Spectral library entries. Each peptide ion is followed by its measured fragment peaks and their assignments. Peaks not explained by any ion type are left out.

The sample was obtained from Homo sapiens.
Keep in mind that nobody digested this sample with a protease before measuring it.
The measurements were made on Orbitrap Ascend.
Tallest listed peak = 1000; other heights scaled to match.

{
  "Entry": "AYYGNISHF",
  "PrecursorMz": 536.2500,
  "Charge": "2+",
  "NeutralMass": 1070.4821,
  "x": [110.07,120.08,136.08,166.09,207.11,225.10,235.11,285.13,303.15,335.13,390.18,419.20,503.26,617.30,657.31,674.32,819.38,837.39],
  "int": [59,171,1000,98,807,90,89,40,258,27,222,29,27,77,38,477,62,966],
  "ann": ["immonium H","immonium F","immonium Y","y1","a2","internal-SH","b2","y2-H2O","y2","internal-YGN","y3","y7(2+)","y4","y5","y6-NH3","y6","y7-H2O","y7"]
}
Estimated confidence: very strong, 99%

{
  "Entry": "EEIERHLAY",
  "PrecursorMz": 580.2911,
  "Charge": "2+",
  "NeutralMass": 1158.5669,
  "x": [110.07,136.08,182.08,231.10,241.08,253.12,259.09,451.25,657.32,659.36,776.37,788.40,794.38,879.47,889.45,901.49,907.47,960.49,978.50,1159.58],
  "int": [39,177,179,72,76,57,180,37,35,77,358,134,458,140,183,203,248,126,406,1000],
  "ann": ["immonium H","immonium Y","y1","a2","b2-H2O","y2","b2","y7(2+)","b5","y5","b6-H2O","y6","b6","a7","b7-H2O","y7","b7","b8-H2O","b8","parent"]
}
Estimated confidence: very strong, 99%

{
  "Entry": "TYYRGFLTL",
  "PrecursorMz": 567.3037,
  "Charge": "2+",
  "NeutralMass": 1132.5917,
  "x": [120.08,132.10,136.08,215.14,233.15,237.12,706.42,760.38,788.37,873.46,901.46,984.49,1002.50],
  "int": [541,98,202,64,362,644,55,113,294,797,1000,213,259],
  "ann": ["immonium F","y1","immonium Y","y2-H2O","y2","a2","y6","a6","b6","a7","b7","b8-H2O","b8"]
}
Estimated confidence: very strong, 99%

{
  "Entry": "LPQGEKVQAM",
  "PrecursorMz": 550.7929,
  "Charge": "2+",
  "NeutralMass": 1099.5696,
  "x": [150.06,183.15,198.12,211.14,221.10,226.12,228.13,339.20,349.16,412.18,414.24,476.27,507.26,525.27,576.32,705.36,734.42,762.38,872.43,873.41,880.49,890.44,951.53,970.46,987.49],
  "int": [69,35,20,28,61,63,15,14,14,20,23,34,16,44,14,24,14,216,103,142,53,81,21,128,1000],
  "ann": ["y1","a2","internal-PQ-CO","b2","y2","internal-PQ","internal-VQ","b3","y3","internal-PQGE","internal-GEKV","b9(2+)","b5-H2O","b5","y5","y6","b7-H2O","y7","y8-H2O","y8-NH3","b8","y8","b9","y9-NH3","y9"]
}
Estimated confidence: very strong, 99%